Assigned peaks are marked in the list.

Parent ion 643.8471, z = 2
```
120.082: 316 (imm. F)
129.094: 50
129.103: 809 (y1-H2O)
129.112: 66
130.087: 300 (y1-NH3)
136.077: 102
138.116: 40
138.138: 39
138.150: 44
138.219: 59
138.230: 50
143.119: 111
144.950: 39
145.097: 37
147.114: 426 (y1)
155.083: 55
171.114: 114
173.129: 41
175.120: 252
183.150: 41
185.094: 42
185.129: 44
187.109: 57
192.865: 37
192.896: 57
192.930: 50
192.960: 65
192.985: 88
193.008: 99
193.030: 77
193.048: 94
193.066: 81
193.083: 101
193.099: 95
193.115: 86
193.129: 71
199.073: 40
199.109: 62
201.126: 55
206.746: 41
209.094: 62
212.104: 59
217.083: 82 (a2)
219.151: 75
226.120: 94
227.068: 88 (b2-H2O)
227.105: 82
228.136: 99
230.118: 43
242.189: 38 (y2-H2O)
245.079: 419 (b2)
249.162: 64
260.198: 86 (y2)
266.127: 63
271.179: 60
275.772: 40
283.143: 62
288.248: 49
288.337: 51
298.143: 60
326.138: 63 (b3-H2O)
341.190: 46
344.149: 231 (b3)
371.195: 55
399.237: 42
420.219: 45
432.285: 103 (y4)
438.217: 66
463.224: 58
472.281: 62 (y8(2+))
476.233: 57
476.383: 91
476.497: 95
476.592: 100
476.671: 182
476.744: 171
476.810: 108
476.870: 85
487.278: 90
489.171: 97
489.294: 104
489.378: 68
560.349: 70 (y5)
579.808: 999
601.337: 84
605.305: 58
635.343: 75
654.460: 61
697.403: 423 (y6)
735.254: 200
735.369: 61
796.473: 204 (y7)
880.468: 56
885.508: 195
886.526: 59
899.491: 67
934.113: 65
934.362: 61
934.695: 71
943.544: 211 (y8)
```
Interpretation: EDVFVHQTAIK [99%]
Elemental formula: C58H91N15O18; Precursor mass error: +10.1 ppm; Cleavages seen: 8 of 10; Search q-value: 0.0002; Observed mass: 1285.680 Da; Order not fixed by the main ion series: E1-D2, T8-A9

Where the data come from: The origin of the sample is Homo sapiens. The proteins underwent trypsin digestion. Instrument: Q Exactive; fragmentation: HCD.